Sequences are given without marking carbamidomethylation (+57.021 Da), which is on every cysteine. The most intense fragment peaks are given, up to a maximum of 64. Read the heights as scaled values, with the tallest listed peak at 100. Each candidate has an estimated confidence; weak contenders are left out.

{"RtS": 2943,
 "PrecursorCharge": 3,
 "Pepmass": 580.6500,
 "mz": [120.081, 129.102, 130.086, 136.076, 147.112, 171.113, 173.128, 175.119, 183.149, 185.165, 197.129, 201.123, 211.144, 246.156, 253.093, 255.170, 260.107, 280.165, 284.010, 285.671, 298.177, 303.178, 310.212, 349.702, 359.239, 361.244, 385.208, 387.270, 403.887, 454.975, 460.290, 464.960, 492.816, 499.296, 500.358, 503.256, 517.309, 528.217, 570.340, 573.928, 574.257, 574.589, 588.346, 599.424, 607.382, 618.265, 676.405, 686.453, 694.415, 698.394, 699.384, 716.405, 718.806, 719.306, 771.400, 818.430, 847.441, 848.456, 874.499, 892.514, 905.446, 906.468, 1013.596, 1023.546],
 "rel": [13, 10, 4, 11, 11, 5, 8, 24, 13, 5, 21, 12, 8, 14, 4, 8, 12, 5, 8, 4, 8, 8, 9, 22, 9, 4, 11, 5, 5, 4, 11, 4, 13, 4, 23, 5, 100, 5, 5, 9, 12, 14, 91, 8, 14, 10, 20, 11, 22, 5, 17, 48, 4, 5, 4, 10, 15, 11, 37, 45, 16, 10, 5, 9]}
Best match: VPLPSLSPTMQAGTIAR isolated at M+1
Reliability: strong, 90%
Mods: none
Formula: C76H131N21O23S
Monoisotopic mass: 1737.9447 Da
Explained intensity: 69%
Bonds covered: 12 of 16
Source protein: Dihydrolipoyllysine-residue acetyltransferase component of pyruvate dehydrogenase complex, mitochondrial (DLAT, P10515)
Protein positions: 94-110
Taxon: Homo sapiens
Annotation: {"175.12": "y1", "246.16": "y2", "359.24": "y3", "460.29": "y4", "517.31": "y5", "588.35": "y6", "716.41": "y7", "847.44": "y8", "197.13": "b2", "310.21": "b3", "607.38": "b6", "694.42": "b7", "892.51": "b9", "1023.55": "b10", "499.30": "y5-H2O", "570.34": "y6-H2O", "285.67": "y6-H2O++", "698.39": "y7-H2O", "699.38": "y7-NH3", "349.70": "y7-H2O++", "676.41": "b7-H2O", "874.50": "b9-H2O", "173.13": "int. SL-CO", "183.15": "int. PL-CO", "201.12": "int. SL", "211.14": "int. PL", "260.11": "int. MQ", "280.17": "int. LPS-H2O", "298.18": "int. LPS", "385.21": "int. PSLS"}

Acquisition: The sample is from Homo sapiens. Digestion: trypsin. Peptide fragmentation: HCD.